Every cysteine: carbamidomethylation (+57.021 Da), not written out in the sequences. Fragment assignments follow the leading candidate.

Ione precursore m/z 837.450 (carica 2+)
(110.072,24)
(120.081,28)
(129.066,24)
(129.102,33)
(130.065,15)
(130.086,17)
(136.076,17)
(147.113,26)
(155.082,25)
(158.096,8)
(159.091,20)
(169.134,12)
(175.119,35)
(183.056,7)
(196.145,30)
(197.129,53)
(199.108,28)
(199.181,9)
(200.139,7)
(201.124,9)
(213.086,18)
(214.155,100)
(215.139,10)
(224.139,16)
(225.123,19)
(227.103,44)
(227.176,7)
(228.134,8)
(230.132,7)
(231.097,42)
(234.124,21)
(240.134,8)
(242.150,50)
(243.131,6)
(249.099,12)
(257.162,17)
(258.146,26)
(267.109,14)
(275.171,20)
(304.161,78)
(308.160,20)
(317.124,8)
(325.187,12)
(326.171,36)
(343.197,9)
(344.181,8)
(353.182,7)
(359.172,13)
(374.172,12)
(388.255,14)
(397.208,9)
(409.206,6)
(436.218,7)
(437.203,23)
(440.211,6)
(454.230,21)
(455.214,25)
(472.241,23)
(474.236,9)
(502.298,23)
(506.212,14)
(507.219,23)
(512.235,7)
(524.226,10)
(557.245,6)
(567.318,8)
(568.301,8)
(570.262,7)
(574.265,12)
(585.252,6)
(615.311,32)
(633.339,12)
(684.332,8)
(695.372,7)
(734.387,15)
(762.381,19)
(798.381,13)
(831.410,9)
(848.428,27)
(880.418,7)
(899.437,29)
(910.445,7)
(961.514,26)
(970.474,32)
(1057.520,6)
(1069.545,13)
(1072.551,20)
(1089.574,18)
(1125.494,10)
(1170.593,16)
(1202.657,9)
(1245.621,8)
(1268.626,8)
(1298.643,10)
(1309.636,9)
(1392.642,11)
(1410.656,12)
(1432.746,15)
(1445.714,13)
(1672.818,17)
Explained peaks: y1+ at 147.113 | y2+ at 275.171 | y3+ at 388.255 | y4+ at 502.298 | y5+ at 633.339 | y6+ at 734.387 | y7+ at 848.428 | y8+ at 961.514 | y9+ at 1089.574 | y10+ at 1202.657 | y12+ at 1432.746 | b2+ at 242.150 | b3+ at 343.197 | b4+ at 472.241 | y1-H2O+ at 129.102 | y1-NH3+ at 130.086 | y2-H2O+ at 257.162 | y2-NH3+ at 258.146 | y7-NH3+ at 831.410 | y9-NH3+ at 1072.551 | b2-H2O+ at 224.139 | b2-NH3+ at 225.123 | b3-H2O+ at 325.187 | b3-NH3+ at 326.171 | b4-H2O+ at 454.230 | b4-NH3+ at 455.214 | b5-H2O+ at 567.318 | b5-NH3+ at 568.301 | b6-H2O+ at 695.372 | b11-H2O+ at 1268.626 | a2+ at 214.155 | internal ITE at 344.181 | internal MNI at 359.172
Peptide: QITEIQLNTMNIQK
Confidence in the match: firm
Modifications: none; Monoisotopic mass: 1672.8818 Da; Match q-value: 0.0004

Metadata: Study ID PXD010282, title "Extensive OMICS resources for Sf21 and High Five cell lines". Organisms in this study: Spodoptera frugiperda and Trichoplusia ni. The digest was prepared with trypsin. These are deconvoluted peaks, so an ion of higher charge, the precursor included, can appear at its 1+ m/z.